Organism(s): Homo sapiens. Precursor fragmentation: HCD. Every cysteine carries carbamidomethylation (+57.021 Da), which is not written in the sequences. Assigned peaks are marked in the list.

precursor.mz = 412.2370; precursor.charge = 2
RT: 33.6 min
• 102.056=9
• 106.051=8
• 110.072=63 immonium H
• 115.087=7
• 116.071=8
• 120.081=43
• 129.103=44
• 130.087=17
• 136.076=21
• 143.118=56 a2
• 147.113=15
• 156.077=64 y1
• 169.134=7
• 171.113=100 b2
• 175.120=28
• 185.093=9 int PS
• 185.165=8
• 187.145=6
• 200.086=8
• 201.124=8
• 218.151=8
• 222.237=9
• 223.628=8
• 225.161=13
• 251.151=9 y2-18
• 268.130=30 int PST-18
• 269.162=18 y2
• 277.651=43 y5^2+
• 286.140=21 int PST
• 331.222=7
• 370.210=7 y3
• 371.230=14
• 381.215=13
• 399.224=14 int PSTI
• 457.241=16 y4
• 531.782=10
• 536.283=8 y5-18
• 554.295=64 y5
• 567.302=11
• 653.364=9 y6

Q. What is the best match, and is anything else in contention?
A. VAVPSTIH - 99%

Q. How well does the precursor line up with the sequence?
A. Calculation gives m/z 412.2373, hence an error of -0.6 ppm.

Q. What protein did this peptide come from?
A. Aconitate hydratase, mitochondrial (ACO2, Q99798), residues 118 to 125.

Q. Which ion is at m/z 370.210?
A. m/z 370.210 corresponds to y3, i.e. the last 3 residues (TIH), charge 1+.